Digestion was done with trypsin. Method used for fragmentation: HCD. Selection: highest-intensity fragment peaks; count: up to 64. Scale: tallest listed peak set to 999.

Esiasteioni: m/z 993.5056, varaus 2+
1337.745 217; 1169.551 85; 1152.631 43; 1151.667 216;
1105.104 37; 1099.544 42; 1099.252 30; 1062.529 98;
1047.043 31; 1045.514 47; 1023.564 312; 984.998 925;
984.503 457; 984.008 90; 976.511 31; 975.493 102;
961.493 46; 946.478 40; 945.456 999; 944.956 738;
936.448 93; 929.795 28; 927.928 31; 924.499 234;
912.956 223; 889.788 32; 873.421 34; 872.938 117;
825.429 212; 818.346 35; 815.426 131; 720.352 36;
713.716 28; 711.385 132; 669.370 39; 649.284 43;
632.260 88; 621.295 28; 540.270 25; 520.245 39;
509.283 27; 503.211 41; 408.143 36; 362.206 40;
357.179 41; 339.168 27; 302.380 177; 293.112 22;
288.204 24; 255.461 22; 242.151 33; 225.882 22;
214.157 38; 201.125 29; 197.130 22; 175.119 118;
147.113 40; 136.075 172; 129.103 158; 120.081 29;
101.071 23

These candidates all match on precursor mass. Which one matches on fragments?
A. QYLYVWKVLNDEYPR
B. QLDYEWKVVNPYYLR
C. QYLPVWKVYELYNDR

B - QLDYEWKVVNPYYLR. Totals of matched b and y ions: 1 for A, 16 for B and 1 for C.

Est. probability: 99%
Interpreted peaks:
mz,ion
945.456,b7-18
984.998,parent-17^2+
984.503,parent-18^2+
1023.564,y8
924.499,y7
1337.745,y10
1151.667,y9
825.429,y6
136.075,immonium Y
711.385,y5
815.426,y12^2+
175.119,y1
872.938,y13^2+
1062.529,b8
632.260,b5-17
1045.514,b8-17
649.284,b5
357.179,b3
503.211,b4-17
520.245,b4
669.370,y10^2+
214.157,a2
408.143,internal-DYE
818.346,b6-17
242.151,b2
621.295,a5
339.168,b3-18
288.204,y2
101.071,a1
293.112,internal-YE